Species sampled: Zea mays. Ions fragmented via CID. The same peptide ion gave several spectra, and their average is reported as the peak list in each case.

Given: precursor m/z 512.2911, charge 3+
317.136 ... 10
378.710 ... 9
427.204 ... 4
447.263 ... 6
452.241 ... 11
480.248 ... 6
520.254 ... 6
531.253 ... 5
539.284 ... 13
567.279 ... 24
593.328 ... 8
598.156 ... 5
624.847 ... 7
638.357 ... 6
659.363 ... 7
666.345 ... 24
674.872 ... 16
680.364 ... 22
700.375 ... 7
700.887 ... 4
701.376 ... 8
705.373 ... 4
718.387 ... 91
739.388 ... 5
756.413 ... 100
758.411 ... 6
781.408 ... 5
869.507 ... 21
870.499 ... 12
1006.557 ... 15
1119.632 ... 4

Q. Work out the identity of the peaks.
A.
659.363 → y5
756.413 → y6 +P
378.710 → y6++
1006.557 → y8 +HI
1119.632 → y9 +L
674.872 → y11++ +TQ
718.387 → y12++ +S
666.345 → b6
739.388 → y6-NH3
638.357 → a6
317.136 → int. STQ
480.248 → int. TQLH

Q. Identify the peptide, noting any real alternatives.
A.
  VSTQLHIPLEELR - very high

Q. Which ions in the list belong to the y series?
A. y5, y6, y8, y9, y11 and y12.

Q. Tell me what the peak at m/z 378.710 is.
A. m/z 378.710 is due to y6++, that is, the last 6 residues (PLEELR), charge 2+.